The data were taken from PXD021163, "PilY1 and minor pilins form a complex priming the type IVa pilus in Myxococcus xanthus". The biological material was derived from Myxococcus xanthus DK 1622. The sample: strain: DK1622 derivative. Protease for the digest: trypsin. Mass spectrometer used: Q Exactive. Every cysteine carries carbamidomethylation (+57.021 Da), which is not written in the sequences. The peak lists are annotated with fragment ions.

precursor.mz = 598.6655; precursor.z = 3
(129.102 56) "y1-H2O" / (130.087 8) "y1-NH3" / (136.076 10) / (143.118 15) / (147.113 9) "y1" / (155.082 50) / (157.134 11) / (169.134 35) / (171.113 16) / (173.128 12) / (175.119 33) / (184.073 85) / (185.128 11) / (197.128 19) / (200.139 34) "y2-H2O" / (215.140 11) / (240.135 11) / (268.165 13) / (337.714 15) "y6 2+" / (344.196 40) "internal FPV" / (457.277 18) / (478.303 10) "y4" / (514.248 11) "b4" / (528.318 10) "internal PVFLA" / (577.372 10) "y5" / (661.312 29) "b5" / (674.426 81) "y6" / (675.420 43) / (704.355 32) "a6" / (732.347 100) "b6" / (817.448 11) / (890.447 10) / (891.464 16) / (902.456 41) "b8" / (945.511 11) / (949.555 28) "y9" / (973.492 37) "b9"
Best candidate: RPEMFALGAFPVFLAK 99%
Modified residues: none | Molecular formula: C87H132N20O19S | Monoisotopic mass: 1792.9698 Da | Precursor mass error: +2.7 ppm | Backbone bonds with an ion: 10 of 15 | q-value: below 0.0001 | Protein: Siderophore biosynthesis aminotransferase (MXAN_3640, Q1D696) | Observed mass: 1792.975 Da